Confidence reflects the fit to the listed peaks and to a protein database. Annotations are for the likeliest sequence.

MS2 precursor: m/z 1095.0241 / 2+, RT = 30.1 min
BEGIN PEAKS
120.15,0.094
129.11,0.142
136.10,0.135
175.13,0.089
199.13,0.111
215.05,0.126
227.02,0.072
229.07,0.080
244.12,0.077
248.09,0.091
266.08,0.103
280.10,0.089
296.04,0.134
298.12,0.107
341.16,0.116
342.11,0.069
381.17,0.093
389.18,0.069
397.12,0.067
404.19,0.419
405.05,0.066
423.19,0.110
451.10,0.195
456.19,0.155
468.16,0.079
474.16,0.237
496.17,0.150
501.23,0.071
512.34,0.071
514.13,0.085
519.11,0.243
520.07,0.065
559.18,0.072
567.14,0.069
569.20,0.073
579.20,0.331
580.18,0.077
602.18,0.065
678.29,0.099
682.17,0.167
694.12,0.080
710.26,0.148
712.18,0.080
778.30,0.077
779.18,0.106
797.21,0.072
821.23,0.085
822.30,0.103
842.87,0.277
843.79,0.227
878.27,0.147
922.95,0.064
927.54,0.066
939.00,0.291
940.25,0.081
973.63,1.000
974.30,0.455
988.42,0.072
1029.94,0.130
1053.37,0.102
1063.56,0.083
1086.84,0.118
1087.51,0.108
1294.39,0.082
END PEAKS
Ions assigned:
- y(17)++, 973.63
- y(4), 456.19
- prec-NH3++, 1086.84
- b(3), 341.16
- b(7), 779.18
- F immonium, 120.15
- y(1), 175.13
- y(7), 821.23
- y(2)-NH3, 229.07
- b(2), 244.12
- b(2)-NH3, 227.02
Proposed peptides:
* DKPPIIDDDEDDFFAPIAR (confidence 90%)
Mods: none
Formula: C98H145N23O34
Calculated mass: 2188.0324 Da
Mass error: +0.6 ppm
Share of listed intensity explained: 23%
Backbone bonds with an ion: 6 of 18
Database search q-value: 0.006
From protein: LD34181p (SA1, Q9VM62)
Location: 52-70
Protein's organism: Drosophila melanogaster
Order not shown by the fragments: D1-K2, P4-D7, D8-D12, F13-A15, P16-A18

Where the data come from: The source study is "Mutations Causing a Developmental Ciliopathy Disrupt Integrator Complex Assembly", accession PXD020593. Species listed for the study: Drosophila melanogaster and Homo sapiens. The study identifies INTS13 germline variants in families with an oral-facial-digital ciliopathy and tests how they affect Integrator complex assembly. These runs are affinity pull-downs from nuclear extracts of S2 cells expressing tagged wild-type INTS13, the two patient-derived INTS13 variants, or INTS15, compared with control pull-downs, to identify co-purifying Integrator subunits. The sample was digested using trypsin. MS/MS acquired on Orbitrap Fusion. Fragment tolerance: 0.5 m/z.